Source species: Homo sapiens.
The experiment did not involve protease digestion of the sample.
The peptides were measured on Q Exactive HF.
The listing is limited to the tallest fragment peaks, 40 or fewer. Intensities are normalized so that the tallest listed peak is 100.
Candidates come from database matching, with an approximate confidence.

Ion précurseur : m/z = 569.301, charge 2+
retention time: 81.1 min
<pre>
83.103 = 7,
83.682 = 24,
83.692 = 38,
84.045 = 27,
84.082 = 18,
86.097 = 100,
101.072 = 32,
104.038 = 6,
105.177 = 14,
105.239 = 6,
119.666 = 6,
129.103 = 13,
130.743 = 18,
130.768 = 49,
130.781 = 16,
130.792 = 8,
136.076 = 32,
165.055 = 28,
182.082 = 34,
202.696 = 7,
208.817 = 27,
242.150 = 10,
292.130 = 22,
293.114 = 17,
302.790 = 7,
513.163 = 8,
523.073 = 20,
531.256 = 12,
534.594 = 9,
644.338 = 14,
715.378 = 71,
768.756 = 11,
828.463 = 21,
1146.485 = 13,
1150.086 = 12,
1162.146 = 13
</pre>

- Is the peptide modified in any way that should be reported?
  Negative.

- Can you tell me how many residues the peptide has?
  Peptide length = 9 residues.

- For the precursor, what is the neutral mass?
  1136.587 Da, obtained as 2 × (m/z − 1.00728).

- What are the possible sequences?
  KWTDLALQY
Chance of being right: 99%
Not ruled out: none in contention

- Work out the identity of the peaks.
  84.045: Q-NH3 immonium
84.082: K-NH3 immonium
86.097: L/I immonium
101.072: Q immonium
136.076: Y immonium
182.082: y1
292.130: y2-H2O
293.114: y2-NH3
531.256: b4
644.338: b5
715.378: b6
828.463: b7

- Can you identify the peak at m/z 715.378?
  The peak at m/z 715.378 is assigned to b6, which represents the first 6 residues (KWTDLA), charge 1+.

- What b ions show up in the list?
  b4, b5, b6 and b7.

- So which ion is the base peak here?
  The ion L/I immonium gives the peak at m/z 86.097; it corresponds to the immonium ion of leucine or isoleucine.

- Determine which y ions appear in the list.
  y1.